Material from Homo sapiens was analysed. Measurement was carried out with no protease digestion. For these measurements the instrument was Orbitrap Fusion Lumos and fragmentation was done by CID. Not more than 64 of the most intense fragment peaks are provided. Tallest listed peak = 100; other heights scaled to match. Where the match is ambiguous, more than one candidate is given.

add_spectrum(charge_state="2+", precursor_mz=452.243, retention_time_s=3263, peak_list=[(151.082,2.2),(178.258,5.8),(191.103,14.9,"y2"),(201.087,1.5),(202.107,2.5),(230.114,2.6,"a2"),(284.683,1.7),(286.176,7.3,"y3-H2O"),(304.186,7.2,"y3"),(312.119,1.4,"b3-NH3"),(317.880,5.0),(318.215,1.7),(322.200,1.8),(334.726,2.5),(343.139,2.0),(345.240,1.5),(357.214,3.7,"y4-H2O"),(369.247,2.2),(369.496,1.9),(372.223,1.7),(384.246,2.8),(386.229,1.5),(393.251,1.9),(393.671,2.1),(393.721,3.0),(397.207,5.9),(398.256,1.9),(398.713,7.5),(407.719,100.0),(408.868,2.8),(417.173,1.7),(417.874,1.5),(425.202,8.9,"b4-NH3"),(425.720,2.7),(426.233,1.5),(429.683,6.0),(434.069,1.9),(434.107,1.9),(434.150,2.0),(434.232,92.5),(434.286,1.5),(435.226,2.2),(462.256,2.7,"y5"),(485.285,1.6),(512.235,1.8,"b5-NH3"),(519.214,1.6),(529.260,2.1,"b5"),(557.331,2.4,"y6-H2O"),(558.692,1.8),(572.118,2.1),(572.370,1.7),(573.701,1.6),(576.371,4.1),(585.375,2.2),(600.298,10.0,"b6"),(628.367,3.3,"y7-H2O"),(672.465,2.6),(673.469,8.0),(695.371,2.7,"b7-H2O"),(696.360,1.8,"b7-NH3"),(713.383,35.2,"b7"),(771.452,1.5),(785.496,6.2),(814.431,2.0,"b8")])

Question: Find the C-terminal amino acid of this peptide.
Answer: Alanine (A).

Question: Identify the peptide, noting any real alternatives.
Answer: QEALSALTA, 99%

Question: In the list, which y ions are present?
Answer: y2, y3 and y5.